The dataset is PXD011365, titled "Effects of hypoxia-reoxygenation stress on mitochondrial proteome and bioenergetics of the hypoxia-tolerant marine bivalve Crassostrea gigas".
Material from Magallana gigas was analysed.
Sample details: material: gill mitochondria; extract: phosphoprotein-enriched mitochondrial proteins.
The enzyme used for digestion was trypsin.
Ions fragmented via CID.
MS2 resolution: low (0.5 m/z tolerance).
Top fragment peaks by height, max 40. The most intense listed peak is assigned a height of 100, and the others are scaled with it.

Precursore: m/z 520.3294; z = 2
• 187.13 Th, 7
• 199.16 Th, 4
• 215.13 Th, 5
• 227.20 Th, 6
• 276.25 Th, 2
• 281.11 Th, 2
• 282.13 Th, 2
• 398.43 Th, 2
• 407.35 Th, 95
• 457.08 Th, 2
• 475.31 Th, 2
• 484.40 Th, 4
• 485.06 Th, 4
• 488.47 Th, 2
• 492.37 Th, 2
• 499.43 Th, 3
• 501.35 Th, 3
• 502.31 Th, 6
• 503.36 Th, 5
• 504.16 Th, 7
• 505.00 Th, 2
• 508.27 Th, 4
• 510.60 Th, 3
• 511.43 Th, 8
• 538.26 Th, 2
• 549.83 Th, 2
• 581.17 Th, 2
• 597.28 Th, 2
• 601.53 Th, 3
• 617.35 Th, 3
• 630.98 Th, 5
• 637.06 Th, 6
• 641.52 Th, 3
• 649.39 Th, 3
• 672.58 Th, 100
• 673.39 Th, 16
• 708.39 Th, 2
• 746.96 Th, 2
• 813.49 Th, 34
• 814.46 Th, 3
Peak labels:
mz,ion
276.25,y2+
617.35,y5+
813.49,y7+
407.35,y7++
227.20,b2+
649.39,b6+
199.16,a2+
511.43,prec-H2O++
814.46,y7+ M+1
Proposed sequence: LIPVLLDTR (prob. 0.98)
Precursor error: +0.5 ppm
Matched intensity: 43%
Cleavages seen: 4 of 8
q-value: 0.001
Neutral mass: 1038.644 Da